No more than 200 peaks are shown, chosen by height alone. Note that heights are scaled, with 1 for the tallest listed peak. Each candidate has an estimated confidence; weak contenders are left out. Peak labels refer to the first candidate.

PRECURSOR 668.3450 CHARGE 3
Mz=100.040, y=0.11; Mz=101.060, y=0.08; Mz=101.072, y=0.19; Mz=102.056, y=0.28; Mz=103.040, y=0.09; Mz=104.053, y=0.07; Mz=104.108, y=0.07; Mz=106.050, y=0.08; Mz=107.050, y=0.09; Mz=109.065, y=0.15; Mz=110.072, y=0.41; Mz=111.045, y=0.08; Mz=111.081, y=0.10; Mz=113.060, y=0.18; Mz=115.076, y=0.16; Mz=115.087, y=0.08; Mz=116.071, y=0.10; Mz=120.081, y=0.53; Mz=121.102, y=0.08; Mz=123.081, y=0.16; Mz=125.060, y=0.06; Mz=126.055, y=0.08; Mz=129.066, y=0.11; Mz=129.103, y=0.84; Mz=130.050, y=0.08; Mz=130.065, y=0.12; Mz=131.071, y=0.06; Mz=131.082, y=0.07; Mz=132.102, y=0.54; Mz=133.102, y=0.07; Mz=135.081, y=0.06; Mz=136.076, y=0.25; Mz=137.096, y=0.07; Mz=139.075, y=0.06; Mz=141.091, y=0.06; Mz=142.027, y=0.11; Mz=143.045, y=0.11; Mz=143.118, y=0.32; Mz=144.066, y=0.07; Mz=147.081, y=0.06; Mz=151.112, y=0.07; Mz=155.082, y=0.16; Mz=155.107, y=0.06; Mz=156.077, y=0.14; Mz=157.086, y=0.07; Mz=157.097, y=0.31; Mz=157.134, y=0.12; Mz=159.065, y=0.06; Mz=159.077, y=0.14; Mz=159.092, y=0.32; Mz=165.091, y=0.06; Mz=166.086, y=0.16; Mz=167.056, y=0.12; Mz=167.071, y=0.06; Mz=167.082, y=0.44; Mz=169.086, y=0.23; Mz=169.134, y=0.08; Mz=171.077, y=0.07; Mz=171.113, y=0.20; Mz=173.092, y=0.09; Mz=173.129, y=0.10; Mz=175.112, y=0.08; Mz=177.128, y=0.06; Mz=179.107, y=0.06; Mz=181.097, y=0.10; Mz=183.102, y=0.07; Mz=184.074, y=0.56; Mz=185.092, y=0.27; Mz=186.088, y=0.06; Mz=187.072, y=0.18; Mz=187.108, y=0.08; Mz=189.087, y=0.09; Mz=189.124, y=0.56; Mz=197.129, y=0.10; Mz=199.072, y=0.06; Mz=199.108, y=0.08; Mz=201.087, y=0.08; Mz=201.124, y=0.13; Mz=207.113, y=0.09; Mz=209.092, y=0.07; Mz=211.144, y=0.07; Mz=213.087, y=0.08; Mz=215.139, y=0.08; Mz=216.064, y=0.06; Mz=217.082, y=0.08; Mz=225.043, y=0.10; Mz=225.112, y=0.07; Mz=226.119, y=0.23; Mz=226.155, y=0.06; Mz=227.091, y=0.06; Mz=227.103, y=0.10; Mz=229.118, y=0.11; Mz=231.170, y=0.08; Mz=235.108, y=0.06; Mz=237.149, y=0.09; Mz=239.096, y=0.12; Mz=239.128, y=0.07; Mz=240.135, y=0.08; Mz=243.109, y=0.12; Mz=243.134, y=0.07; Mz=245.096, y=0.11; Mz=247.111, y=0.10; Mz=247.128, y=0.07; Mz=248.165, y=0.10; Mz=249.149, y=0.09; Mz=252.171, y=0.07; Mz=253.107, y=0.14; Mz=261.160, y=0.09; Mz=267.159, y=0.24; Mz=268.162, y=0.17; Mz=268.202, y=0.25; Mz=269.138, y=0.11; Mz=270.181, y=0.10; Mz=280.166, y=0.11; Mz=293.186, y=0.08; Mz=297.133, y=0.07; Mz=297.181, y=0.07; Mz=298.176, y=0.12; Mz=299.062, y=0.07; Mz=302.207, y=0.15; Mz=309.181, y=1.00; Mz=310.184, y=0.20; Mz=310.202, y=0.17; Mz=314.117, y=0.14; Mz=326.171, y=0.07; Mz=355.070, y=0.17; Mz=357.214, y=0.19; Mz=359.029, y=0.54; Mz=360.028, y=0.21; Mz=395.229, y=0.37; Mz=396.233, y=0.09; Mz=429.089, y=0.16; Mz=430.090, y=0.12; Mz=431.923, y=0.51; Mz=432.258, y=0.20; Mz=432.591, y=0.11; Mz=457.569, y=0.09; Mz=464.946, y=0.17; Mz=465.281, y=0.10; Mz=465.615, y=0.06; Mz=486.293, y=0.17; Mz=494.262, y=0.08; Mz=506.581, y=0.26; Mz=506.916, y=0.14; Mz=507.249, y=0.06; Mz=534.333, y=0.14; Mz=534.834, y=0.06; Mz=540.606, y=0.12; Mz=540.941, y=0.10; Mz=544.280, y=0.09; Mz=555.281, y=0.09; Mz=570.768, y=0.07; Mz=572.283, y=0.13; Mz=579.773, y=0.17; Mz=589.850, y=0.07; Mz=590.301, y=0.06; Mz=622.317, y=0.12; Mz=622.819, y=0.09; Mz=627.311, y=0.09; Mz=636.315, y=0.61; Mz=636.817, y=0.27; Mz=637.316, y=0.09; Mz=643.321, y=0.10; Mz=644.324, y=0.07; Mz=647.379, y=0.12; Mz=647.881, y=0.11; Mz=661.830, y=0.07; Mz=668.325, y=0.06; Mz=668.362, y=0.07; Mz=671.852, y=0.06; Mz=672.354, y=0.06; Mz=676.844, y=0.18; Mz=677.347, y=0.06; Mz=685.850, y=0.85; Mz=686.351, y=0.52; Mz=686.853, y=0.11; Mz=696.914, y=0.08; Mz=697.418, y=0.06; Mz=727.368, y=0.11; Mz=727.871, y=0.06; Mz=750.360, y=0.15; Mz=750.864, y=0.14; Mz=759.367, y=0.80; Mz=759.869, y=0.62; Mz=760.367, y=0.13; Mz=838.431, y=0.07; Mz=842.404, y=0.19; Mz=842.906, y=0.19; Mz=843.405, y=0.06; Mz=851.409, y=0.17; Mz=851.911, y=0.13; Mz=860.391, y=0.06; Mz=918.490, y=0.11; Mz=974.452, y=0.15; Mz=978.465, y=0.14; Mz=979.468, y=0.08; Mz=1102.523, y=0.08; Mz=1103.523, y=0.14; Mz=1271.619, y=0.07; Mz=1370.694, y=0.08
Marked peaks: 132.102 y1, 189.124 y2, 302.207 y3, 486.293 y5, 974.452 b8, 579.773 b10 2+, 1271.619 b11, 636.315 b11 2+, 1370.694 b12, 685.850 b12 2+, 759.367 b13 2+, 851.409 b15 2+, 171.113 y2-H2O, 570.768 b10-H2O 2+, 627.311 b11-H2O 2+, 676.844 b12-H2O 2+, 750.360 b13-H2O 2+, 842.404 b15-H2O 2+, 102.056 a1, 217.082 a2, 280.166 internal PSI-H2O, 298.176 internal PSI, 544.280 internal PSIVM(+15.99), 101.072 immonium Q, 104.053 immonium M, 636.817 b11 2+ 13C, 637.316 b11 2+ 13C2, 677.347 b12-H2O 2+ 13C, 686.351 b12 2+ 13C, 686.853 b12 2+ 13C2, 750.864 b13-H2O 2+ 13C, 759.869 b13 2+ 13C, 760.367 b13 2+ 13C2, 842.906 b15-H2O 2+ 13C, 843.405 b15-H2O 2+ 13C2, 851.911 b15 2+ 13C
Top hit: EDRKQSTEPSIVM(+15.99)PSIGL
Estimated probability: 0.90
Precursor mass error: +4.5 ppm | Cleavages seen: 8 of 17 | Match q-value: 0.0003 | Stretches of unproven order: E1-E8, P9-S10, P14-S15

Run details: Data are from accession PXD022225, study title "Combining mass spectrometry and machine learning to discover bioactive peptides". Species: Mus musculus. The sample: material: brain; strain: C57BL/KS; genotype: Lepr db/+; health: lean control; time: age 15 weeks. Was there a digestion step? No, the peptides were measured without protease treatment. Precursors were fragmented using HCD.